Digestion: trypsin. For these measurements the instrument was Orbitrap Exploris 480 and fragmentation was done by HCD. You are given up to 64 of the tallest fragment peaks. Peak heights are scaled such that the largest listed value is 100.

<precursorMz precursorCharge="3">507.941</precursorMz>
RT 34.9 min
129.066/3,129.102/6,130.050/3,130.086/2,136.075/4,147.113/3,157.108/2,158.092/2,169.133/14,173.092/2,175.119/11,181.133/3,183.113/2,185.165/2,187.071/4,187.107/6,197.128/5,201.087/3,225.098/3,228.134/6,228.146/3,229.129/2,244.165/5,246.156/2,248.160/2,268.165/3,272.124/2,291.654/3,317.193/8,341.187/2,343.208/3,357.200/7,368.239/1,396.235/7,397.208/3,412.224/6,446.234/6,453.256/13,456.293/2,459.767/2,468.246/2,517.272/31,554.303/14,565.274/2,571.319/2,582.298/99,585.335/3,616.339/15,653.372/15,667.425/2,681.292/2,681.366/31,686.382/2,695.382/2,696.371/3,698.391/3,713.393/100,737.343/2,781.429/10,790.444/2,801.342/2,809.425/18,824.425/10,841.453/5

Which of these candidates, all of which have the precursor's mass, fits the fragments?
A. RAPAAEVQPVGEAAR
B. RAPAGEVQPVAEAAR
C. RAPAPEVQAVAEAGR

RAPAGEVQPVAEAAR (B). Matching the b and y ions to the spectrum gives 8 for A, 17 for B and 3 for C.

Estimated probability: 0.99
What each peak is: y1 = 175.119; y2 = 246.156; y3 = 317.193; y4 = 446.234; y5 = 517.272; y6 = 616.339; y7 = 713.393; y7++ = 357.200; y8 = 841.453; b2 = 228.146; b4 = 396.235; b5 = 453.256; b6 = 582.298; b6++ = 291.654; b7 = 681.366; b7++ = 341.187; b8 = 809.425; y1-H2O = 157.108; y1-NH3 = 158.092; y2-NH3 = 229.129; y7-H2O = 695.382; y7-NH3 = 696.371; y8-NH3 = 824.425; y8-H2O++ = 412.224; b6-NH3 = 565.274; a4 = 368.239; a6 = 554.303; a7 = 653.372; a8 = 781.429; internal-AG = 129.066; internal-PV-CO = 169.133; internal-AE-CO = 173.092; internal-GE = 187.071; internal-PV = 197.128; internal-AE = 201.087; internal-VQ = 228.134; internal-PVA = 268.165; internal-AEA = 272.124; internal-PVAE = 397.208; internal-PVAEA = 468.246